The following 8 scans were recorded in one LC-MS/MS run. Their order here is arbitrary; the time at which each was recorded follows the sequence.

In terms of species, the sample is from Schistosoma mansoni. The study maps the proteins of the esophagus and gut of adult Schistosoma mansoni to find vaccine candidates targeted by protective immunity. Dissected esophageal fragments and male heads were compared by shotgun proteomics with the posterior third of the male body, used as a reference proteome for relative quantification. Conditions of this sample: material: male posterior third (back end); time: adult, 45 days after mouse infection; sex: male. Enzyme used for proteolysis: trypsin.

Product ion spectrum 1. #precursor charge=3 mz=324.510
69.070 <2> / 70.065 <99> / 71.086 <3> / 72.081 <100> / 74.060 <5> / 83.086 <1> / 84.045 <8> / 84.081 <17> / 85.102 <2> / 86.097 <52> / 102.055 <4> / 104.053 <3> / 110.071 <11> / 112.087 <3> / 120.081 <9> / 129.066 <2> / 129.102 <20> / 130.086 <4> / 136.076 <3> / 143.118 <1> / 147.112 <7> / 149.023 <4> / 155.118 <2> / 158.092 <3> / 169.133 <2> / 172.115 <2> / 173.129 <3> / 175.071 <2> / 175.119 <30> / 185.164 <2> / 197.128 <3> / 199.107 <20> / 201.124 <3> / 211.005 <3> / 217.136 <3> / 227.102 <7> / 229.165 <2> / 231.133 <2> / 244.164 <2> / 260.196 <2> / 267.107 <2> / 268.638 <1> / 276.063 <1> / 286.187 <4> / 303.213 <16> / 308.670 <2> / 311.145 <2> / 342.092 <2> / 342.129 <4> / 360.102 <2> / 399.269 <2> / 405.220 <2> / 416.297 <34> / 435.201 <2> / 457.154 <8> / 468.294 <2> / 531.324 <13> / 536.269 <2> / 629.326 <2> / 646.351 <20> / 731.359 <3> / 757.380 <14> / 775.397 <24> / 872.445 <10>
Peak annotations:
imm(P) 70.065
imm(V) 72.081
imm(E-H2O) 84.045
imm(K-NH3) 84.081
imm(L/I) 86.097
imm(E) 102.055
imm(R-NH3) 112.087
y1-NH3 158.092
a2 169.133
y1 175.119
b2 197.128
internal PE-CO 199.107
internal PE 227.102
y2-NH3 286.187
y2 303.213
internal EDD-H2O 342.092
internal PED 342.129
internal EDD 360.102
y3-NH3 399.269
y3 416.297
internal PEDD 457.154
y4 531.324
y5-NH3 629.326
y5 646.351
y6-H2O 757.380
y6 775.397
y7 872.445
Proposed peptides:
1) VPEDDLKR: 0.99
tR = 16.7 min

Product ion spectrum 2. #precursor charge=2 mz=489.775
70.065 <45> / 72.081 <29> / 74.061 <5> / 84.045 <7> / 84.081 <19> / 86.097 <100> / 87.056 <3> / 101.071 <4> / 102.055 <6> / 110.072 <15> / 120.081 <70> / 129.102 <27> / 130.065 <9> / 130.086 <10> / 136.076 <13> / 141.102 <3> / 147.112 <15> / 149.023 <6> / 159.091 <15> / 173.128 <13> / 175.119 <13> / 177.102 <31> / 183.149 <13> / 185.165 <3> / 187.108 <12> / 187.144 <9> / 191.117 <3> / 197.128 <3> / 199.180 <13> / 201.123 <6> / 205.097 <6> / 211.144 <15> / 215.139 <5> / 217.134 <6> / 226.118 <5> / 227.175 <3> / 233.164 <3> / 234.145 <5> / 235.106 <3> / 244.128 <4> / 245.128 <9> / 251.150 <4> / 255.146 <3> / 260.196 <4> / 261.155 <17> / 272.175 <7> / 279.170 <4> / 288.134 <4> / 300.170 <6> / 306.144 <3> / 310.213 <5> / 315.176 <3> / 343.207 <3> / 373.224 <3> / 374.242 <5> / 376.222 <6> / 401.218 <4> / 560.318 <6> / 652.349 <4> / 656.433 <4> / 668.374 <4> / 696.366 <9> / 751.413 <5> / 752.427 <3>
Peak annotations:
imm(T) 74.061
imm(K-NH3) 84.081
imm(L/I) 86.097
imm(N) 87.056
imm(F) 120.081
y1-H2O 129.102
y1-NH3 130.086
y1 147.112
imm(W) 159.091
a2 177.102
internal TL-CO 187.144
internal TL-H2O 197.128
b2 205.097
internal TL 215.139
y2-NH3 244.128
y2 261.155
internal LW-CO 272.175
b3-H2O 288.134
internal LW 300.170
b3 306.144
y3 374.242
b4-H2O 401.218
y4 560.318
Proposed peptides:
1) GFTLWINK: 0.99
tR = 112.2 min

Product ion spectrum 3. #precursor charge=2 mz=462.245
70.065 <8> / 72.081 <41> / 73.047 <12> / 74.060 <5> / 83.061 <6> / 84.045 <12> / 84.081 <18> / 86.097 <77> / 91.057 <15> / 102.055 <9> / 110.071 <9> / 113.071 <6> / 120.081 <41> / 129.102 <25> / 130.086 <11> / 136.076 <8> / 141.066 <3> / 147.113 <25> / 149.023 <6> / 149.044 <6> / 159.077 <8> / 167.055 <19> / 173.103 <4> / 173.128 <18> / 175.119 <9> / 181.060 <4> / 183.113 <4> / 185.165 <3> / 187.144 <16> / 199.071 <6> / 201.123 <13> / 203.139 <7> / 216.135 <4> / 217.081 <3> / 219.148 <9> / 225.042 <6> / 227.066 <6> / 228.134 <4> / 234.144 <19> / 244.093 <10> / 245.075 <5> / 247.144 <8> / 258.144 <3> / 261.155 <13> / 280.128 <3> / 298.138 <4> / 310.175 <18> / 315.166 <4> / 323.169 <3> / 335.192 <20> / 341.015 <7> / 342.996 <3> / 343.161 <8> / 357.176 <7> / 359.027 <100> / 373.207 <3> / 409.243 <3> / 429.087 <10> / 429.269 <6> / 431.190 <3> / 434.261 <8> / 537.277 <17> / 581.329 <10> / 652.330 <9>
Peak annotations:
imm(V) 72.081
imm(E-H2O) 84.045
imm(K-NH3) 84.081
imm(L/I) 86.097
imm(E) 102.055
y1-H2O 129.102
y1-NH3 130.086
imm(Y) 136.076
b2-H2O 141.066
y1 147.113
b2 159.077
y2 310.175
internal SLN 315.166
internal NEV 343.161
internal LNE 357.176
y3 409.243
y5 652.330
Proposed peptides:
1) ASLNEVYK: 0.99
tR = 34.0 min

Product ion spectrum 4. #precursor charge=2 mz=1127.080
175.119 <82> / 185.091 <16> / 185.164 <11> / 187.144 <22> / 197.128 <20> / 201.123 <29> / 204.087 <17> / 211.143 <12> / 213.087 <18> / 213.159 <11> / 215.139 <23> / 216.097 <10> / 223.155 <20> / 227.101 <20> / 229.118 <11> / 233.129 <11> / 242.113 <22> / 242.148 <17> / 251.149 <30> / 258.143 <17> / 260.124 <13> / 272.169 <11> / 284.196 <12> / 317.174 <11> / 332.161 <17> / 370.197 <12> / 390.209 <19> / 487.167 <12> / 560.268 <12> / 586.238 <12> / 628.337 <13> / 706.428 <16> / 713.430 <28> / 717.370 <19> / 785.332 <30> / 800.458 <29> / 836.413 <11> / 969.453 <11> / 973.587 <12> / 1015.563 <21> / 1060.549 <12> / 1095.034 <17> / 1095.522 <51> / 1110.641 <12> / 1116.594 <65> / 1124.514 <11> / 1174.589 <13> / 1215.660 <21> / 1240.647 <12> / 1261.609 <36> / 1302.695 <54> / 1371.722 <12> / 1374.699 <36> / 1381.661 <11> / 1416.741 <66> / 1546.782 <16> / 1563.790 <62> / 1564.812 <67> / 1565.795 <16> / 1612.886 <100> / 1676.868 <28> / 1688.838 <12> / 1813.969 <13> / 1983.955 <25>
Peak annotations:
y1 175.119
a2 187.144
b2-H2O 197.128
b2 215.139
internal LGS 258.143
internal SML 332.161
y3 390.209
y6 713.430
y7 800.458
y9 1015.563
y10 1116.594
y11 1215.660
y12 1302.695
y13 1416.741
y14-NH3 1546.782
y14 1563.790
y15 1676.868
Proposed peptides:
1) TLGSSMLFNSVTSQSPLLTNR: 0.99
tR = 159.1 min

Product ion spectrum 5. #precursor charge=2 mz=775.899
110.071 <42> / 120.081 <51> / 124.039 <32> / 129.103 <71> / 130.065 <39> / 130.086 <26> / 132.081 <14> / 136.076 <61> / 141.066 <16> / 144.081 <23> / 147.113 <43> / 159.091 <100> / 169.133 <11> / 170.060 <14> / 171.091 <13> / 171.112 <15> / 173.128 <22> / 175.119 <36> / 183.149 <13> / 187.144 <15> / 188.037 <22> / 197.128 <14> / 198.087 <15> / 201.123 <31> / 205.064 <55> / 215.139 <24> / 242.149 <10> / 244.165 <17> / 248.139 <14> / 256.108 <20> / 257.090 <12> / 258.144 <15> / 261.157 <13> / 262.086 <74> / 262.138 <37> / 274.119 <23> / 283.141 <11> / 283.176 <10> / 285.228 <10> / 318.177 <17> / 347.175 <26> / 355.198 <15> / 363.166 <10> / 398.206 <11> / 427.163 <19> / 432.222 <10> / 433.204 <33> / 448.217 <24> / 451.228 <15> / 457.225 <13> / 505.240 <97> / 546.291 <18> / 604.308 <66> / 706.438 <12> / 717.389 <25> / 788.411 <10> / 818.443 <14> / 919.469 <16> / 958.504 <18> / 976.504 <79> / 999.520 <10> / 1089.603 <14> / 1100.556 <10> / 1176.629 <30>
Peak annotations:
y1-H2O 129.103
y1-NH3 130.086
b2-CH4SO 141.066
y1 147.113
imm(W) 159.091
internal GL 171.112
internal LS-CO 173.128
internal TI-CO 187.144
internal TI-H2O 197.128
b3-CH4SO 198.087
internal LS 201.123
b2 205.064
internal TI 215.139
internal GLS 258.144
b3 262.086
y2 262.138
b5-CH4SO 398.206
y3 448.217
y4 505.240
y5 604.308
y6 717.389
y7 818.443
y9-H2O 958.504
y9 976.504
y10 1089.603
y11 1176.629
Proposed peptides:
1) GM(ox)GLSIGTTIVGWDK: 0.99
tR = 131.4 min

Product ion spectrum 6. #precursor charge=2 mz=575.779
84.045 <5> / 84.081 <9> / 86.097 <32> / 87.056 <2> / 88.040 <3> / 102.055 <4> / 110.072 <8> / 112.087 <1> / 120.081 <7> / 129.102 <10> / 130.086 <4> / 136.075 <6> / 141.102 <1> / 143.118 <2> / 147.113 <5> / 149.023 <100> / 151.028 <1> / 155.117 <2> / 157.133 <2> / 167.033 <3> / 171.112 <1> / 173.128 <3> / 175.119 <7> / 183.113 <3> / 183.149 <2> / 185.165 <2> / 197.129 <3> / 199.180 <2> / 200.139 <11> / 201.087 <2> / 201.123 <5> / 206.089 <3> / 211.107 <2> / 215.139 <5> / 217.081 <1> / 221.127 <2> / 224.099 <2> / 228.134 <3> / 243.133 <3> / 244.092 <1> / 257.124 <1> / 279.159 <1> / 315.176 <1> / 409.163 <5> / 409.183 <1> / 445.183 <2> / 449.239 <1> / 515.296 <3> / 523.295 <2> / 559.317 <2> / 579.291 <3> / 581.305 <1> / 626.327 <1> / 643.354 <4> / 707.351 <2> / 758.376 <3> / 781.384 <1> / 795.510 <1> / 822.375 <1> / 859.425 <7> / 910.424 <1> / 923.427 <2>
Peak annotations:
imm(Q-NH3) 84.045
imm(L/I) 86.097
a1 87.056
imm(D) 88.040
imm(R-NH3) 112.087
y1 175.119
a2 200.139
b2-NH3 211.107
b2 228.134
y3 409.183
y5-CH4SO 515.296
y5 579.291
y6-CH4SO 643.354
y6 707.351
y7-CH4SO 758.376
y7 822.375
y8-CH4SO 859.425
y8 923.427
Proposed peptides:
1) NLTDQGIM(ox)SR: 0.99
tR = 52.9 min

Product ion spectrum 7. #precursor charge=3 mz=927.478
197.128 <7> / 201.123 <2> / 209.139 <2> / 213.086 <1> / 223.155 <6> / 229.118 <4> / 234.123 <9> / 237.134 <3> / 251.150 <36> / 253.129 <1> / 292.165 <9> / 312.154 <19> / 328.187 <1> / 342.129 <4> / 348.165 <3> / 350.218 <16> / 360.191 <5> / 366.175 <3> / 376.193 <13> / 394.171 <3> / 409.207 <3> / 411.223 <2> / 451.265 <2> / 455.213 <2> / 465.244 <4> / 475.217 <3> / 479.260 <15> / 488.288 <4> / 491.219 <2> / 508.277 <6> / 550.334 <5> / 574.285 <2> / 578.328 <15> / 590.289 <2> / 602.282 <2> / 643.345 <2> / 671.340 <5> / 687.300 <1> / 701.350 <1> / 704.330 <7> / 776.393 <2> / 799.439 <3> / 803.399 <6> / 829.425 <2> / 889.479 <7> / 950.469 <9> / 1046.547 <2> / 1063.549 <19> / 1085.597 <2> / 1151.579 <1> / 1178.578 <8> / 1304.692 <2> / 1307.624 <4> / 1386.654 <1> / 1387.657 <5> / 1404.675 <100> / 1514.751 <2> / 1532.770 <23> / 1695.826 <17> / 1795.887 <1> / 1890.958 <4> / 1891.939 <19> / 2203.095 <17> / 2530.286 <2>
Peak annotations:
internal VP 197.128
internal VE-CO 201.123
internal HV-CO 209.139
internal DP 213.086
a2 223.155
internal VE 229.118
internal HV 237.134
b2 251.150
internal YK 292.165
internal PVD 312.154
internal VEV 328.187
internal PED 342.129
internal HVE-H2O 348.165
b3 350.218
internal PVY 360.191
internal HVE 366.175
y3 376.193
internal PVDP 409.207
internal VPVD 411.223
a4 451.265
internal PEDL 455.213
internal HVEV 465.244
internal DPVY 475.217
b4 479.260
internal PVYK 488.288
y4 491.219
internal PVDPV 508.277
a5 550.334
b5 578.328
y5 590.289
internal PEDLF 602.282
internal PVDPVY 671.340
y6-NH3 687.300
internal PEDLFV 701.350
y6 704.330
y7 803.399
b8 889.479
y8 950.469
y9 1063.549
b10 1085.597
y20++ 1151.579
y10 1178.578
y11 1307.624
y12-H2O 1386.654
y12-NH3 1387.657
y12 1404.675
y13-H2O 1514.751
y13 1532.770
y14 1695.826
y16 1891.939
y19 2203.095
y22 2530.286
Proposed peptides:
1) LHVEVPVDPVYKPEDLFVNVDSNR: 0.99
tR = 149.9 min

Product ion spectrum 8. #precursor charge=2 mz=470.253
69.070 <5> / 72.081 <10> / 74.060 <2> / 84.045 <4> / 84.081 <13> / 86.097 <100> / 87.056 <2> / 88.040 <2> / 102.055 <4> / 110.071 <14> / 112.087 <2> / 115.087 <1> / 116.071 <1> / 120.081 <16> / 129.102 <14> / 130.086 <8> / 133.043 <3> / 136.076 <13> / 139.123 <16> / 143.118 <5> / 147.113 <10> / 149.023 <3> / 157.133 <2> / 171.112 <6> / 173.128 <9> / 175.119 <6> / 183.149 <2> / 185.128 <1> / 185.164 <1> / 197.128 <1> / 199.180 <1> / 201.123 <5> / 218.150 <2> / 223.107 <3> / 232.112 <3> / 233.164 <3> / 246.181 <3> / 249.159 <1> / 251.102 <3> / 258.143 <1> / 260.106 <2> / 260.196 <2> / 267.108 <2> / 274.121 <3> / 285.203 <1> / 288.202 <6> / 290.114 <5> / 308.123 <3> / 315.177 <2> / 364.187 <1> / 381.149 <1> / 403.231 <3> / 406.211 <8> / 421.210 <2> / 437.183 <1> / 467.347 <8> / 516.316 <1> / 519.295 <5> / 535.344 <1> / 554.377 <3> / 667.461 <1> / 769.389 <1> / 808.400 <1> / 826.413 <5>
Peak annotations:
imm(V) 72.081
imm(K-NH3) 84.081
imm(L/I) 86.097
y1-H2O 129.102
y1-NH3 130.086
imm(C(cam)) 133.043
imm(Y) 136.076
a2 143.118
y1 147.113
b2 171.112
internal SY-CO 223.107
internal C(cam)V-CO 232.112
y2 246.181
internal SY 251.102
b3 258.143
internal C(cam)V 260.106
internal LC(cam) 274.121
internal GSY-H2O 290.114
internal GSY 308.123
internal SYL 364.187
y3 406.211
b4 421.210
internal YLC(cam) 437.183
y4 519.295
y6 769.389
y7-H2O 808.400
y7 826.413
Proposed peptides:
1) IGSYLC(cam)VK: 0.99
tR = 52.1 min